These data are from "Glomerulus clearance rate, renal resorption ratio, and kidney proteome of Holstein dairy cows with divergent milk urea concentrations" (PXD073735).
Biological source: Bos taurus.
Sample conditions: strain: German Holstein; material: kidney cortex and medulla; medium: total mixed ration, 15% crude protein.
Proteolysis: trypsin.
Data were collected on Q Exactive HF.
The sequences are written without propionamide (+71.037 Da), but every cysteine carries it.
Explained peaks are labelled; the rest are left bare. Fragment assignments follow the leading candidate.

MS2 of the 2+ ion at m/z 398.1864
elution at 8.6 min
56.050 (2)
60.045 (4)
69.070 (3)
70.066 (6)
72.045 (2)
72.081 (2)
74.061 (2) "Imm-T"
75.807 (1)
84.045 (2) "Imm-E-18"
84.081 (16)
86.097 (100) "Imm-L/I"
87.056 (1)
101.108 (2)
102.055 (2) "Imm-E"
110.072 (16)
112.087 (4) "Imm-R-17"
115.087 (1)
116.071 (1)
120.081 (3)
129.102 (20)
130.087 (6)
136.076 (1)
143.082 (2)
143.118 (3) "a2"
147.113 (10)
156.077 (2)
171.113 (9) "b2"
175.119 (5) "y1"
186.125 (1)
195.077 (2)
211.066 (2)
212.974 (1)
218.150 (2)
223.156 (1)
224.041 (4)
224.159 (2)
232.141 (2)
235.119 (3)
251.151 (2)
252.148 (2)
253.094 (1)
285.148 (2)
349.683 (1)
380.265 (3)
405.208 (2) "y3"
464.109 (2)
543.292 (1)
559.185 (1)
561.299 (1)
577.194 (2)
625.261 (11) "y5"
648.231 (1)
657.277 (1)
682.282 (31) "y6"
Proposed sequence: IGGM(+31.99)TER (0.90)
Molecular formula: C30H54N10O13S
Explained intensity: 54%
Bond coverage: 4 of 6
Neutral mass: 794.358 Da